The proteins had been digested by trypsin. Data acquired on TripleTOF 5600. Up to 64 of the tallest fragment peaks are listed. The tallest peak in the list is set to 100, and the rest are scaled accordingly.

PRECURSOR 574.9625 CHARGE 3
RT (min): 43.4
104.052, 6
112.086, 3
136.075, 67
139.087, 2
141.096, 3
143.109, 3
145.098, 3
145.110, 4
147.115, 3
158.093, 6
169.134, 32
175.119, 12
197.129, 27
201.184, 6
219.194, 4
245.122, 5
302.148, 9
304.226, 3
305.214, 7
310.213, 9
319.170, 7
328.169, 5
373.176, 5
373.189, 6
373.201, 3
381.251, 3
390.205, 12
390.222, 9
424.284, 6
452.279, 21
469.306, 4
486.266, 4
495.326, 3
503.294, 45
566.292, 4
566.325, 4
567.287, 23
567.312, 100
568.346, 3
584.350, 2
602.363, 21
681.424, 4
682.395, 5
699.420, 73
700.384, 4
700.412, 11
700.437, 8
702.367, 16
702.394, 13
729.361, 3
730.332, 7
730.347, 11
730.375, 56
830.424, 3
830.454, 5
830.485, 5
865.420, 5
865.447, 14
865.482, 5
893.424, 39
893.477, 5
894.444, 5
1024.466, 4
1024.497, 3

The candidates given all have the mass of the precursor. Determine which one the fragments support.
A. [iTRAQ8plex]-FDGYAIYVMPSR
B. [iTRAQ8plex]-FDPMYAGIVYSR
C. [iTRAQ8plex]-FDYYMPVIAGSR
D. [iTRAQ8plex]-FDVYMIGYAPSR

C
Count of matched b and y ions: 4 for A, 3 for B, 12 for C and 4 for D.

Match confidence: almost certain, 99%
Ions assigned: 175.119 y1 | 319.170 y3 | 390.205 y4 | 503.294 y5 | 602.363 y6 | 699.420 y7 | 830.454 y8 | 452.279 b1 | 567.312 b2 | 730.375 b3 | 893.424 b4 | 1024.466 b5 | 158.093 y1-NH3 | 245.122 y2-NH3 | 302.148 y3-NH3 | 373.189 y4-NH3 | 486.266 y5-NH3 | 584.350 y6-H2O | 682.395 y7-NH3 | 424.284 a1 | 702.367 a3 | 169.134 int. PV-CO | 197.129 int. PV | 310.213 int. PVI | 328.169 int. MPV | 381.251 int. PVIA | 104.052 immonium M | 112.086 immonium R-NH3 | 136.075 immonium Y | 305.214 whole tag